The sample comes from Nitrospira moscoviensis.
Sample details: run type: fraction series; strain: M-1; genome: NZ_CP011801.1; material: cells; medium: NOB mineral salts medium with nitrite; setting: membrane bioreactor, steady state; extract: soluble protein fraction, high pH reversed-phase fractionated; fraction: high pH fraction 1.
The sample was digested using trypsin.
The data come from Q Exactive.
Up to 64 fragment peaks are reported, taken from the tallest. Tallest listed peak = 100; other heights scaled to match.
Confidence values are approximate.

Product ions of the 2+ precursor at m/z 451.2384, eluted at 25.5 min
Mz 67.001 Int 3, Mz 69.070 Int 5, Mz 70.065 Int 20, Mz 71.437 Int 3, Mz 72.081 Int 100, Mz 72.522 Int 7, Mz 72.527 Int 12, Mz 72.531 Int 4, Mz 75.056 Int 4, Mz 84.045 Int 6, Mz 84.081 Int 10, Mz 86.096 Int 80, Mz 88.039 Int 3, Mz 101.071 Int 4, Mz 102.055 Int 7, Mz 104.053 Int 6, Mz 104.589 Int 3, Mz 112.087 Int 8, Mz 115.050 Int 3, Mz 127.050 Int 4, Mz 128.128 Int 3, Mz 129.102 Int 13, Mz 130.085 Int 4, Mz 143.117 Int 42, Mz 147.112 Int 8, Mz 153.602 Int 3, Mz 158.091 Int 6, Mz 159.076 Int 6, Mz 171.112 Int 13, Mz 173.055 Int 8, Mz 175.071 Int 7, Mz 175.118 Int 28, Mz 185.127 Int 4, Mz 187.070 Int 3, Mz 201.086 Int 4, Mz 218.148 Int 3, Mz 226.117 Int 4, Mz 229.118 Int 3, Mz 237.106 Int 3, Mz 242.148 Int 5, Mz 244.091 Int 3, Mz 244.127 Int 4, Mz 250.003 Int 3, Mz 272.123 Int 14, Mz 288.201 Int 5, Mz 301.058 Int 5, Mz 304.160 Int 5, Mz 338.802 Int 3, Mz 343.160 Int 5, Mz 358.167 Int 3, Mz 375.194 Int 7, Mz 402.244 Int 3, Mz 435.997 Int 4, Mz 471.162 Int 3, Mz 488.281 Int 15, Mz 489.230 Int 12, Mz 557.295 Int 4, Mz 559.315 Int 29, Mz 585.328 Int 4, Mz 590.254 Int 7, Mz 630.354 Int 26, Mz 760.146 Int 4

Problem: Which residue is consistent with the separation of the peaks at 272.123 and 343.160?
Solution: Taking the difference yields 71.037, in agreement with alanine (A), residue mass 71.037.

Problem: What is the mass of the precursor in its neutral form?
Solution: Neutral mass = 2 × (m/z − 1.00728) = 900.462 Da.

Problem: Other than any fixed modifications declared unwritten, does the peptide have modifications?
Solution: No, there is none to report.

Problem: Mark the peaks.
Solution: 72.08 -> Imm-V, 84.05 -> Imm-E-H2O, 86.10 -> Imm-L/I, 88.04 -> Imm-D, 102.06 -> Imm-E, 112.09 -> Imm-R-NH3, 143.12 -> internal VA-CO, 158.09 -> y1-NH3, 171.11 -> internal VA, 173.06 -> b2, 175.12 -> y1, 185.13 -> internal AL, 201.09 -> internal AE, 242.15 -> internal VAA, 244.13 -> a3, 272.12 -> b3, 304.16 -> y2, 343.16 -> b4, 358.17 -> y3-NH3, 375.19 -> y3, 488.28 -> y4, 559.32 -> y5, 630.35 -> y6

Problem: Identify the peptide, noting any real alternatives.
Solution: GDVAALAER 99%

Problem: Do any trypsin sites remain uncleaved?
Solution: Zero.

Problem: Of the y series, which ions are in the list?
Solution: y1, y2, y3, y4, y5 and y6.

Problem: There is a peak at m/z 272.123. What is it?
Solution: m/z 272.123 is identified as b3, representing the first 3 residues (GDV), charge 1+.

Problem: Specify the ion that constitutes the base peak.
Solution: m/z 72.081 = Imm-V; the immonium ion of valine.